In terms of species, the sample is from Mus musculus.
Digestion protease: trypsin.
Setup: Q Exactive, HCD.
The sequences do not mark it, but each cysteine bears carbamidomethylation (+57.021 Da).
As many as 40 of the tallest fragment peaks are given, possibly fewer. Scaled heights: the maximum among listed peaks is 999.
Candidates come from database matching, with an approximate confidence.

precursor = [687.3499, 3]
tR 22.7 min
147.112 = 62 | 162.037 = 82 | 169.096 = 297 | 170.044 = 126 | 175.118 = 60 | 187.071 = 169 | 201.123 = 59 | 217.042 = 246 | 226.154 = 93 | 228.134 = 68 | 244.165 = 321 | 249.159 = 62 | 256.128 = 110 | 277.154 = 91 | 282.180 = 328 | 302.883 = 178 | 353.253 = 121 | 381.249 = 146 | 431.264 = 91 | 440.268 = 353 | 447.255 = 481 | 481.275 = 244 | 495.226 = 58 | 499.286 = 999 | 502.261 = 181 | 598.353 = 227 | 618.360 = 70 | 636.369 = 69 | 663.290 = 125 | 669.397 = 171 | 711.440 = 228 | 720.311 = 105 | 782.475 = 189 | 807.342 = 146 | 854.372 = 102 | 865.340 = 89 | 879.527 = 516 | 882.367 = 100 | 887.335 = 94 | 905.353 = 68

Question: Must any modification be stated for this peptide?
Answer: Yes, it has oxidation on M4.

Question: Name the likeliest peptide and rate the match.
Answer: IYAM(+15.99)NSEGLGEPALVPGTPK (0.99)

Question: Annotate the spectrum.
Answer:
| m/z | ion |
|---|---|
| 147.112 | y1 |
| 169.096 | internal-PA |
| 187.071 | internal-EG |
| 226.154 | y2-H2O |
| 228.134 | internal-GLG |
| 244.165 | y2 |
| 249.159 | a2 |
| 256.128 | internal-PGT |
| 277.154 | b2 |
| 282.180 | internal-PAL |
| 381.249 | internal-PALV |
| 431.264 | y9-H2O++ |
| 440.268 | y9++ |
| 481.275 | y5-H2O |
| 495.226 | b4 |
| 499.286 | y5 |
| 598.353 | y6 |
| 711.440 | y7 |
| 782.475 | y8 |
| 854.372 | a8 |
| 865.340 | b8-NH3 |
| 879.527 | y9 |
| 882.367 | b8 |

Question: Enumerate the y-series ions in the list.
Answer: y1, y2, y5, y6, y7, y8 and y9.

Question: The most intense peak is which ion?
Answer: m/z 499.286 represents y5, namely the last 5 residues (PGTPK), charge 1+.

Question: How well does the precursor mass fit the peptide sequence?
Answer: m/z calculated: 687.3505. Resulting error: -0.8 ppm.

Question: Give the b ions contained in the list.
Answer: b2, b4 and b8.